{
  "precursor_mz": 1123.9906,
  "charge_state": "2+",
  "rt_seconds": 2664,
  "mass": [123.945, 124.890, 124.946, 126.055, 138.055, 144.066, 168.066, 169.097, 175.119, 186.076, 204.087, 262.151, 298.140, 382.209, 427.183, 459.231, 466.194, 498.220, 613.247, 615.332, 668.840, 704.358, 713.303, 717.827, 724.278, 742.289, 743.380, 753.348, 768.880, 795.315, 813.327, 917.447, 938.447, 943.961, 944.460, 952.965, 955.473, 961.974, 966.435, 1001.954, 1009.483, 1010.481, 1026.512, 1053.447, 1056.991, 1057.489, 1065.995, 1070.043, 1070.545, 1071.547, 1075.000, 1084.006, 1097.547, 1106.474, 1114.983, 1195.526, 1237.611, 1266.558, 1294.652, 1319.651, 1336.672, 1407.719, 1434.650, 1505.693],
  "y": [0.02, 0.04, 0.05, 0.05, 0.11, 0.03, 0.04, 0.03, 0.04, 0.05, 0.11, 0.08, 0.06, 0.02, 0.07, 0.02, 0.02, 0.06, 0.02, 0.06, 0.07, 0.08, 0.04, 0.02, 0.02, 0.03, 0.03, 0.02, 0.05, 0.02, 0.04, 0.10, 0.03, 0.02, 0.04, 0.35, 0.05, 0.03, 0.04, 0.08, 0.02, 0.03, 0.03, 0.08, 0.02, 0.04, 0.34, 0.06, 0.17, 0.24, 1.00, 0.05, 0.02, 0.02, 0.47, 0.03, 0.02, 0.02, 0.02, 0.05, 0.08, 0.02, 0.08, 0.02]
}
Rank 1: EDAPAEEAPAAAAPAGDRQS[+79.9663]SR
Posterior probability: 0.85
Not ruled out: EDAPAEEAPAAAAPAGDRQSS[+79.9663]R, 0.10
The site of the modification is ambiguous.
Modifications: phosphorylation on S20; Elemental formula: C87H140N29O39P; Bonds covered: 11 of 21; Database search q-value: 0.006; Protein match: Myosin regulatory light chain 2 (Q1HPS0); Order not shown by the fragments: E1-D2, P4-E6, P9-A10, P14-D17, R18-S20
Fragment assignments, assuming the first: 1075.000 (precursor-98(2+)), 1114.983 (precursor-18(2+)), 952.965 (y20-98(2+)), 917.447 (y19-98(2+)), 1053.447 (y9), 262.151 (y2), 1336.672 (y14-98), 1001.954 (y20(2+)), 1434.650 (y14), 704.358 (y15-98(2+)), 427.183 (internal-PAEE), 668.840 (y14-98(2+)), 298.140 (internal-PAE), 498.220 (internal-PAEEA), 615.332 (y5-98), 955.473 (y9-98), 768.880 (y16-98(2+)), 175.119 (y1), 813.327 (b8), 713.303 (y5), 966.435 (y19(2+)), 1195.526 (y11), 742.289 (b7), 169.097 (internal-AP), 1010.481 (y21-98(2+)), 1026.512 (y10-98), 1106.474 (y10-18), 717.827 (y14(2+)), 466.194 (b5-18), 724.278 (b7-18), 1097.547 (y11-98), 795.315 (b8-18), 382.209 (internal-PAAAA), 1407.719 (y15-98), 1266.558 (y12), 1505.693 (y15), 459.231 (y4-98), 613.247 (b6), 753.348 (y15(2+))

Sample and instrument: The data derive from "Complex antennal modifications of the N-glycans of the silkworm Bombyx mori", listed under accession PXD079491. Sample species: Bombyx mori. Sample details: extract: HILIC glycopeptide enrichment, trypsin in-solution digest. Protein digestion was performed with trypsin. Spectra were acquired by HCD fragmentation; the instrument was Q Exactive HF.